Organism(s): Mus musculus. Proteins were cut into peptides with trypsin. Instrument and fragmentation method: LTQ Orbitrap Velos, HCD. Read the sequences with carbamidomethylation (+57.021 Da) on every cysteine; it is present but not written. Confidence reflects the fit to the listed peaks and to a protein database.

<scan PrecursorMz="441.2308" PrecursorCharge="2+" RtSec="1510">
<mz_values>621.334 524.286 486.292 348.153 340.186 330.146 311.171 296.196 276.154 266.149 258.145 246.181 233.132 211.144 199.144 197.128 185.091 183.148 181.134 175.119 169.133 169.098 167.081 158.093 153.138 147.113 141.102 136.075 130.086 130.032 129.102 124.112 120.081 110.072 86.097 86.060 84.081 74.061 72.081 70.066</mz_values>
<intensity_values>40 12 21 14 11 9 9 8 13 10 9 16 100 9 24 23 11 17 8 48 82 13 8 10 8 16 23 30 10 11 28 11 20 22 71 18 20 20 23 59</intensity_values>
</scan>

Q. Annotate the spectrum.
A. 175.119 -> y1 +R, 524.286 -> y4 +SYV, 621.334 -> y5 +P, 311.171 -> y5^2+, 158.093 -> y1-NH3, 197.128 -> b2-CH4SO, 233.132 -> a2, 167.081 -> internal PS-H2O, 183.148 -> internal LP-CO, 185.091 -> internal PS, 211.144 -> internal LP, 330.146 -> internal PSY-H2O, 348.153 -> internal PSY, 70.066 -> imm P, 72.081 -> imm V, 86.097 -> imm L/I, 136.075 -> imm Y

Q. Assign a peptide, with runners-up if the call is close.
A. M[+15.9949]LPSYVR
Confidence in the match: 0.95

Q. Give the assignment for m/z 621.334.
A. Peak at m/z 621.334, assigned y5: the last 5 residues (PSYVR), charge 1+.

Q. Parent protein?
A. Hexokinase-1 (Hk1, P17710), residues 567 to 573.

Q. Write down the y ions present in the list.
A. y1, y4 and y5.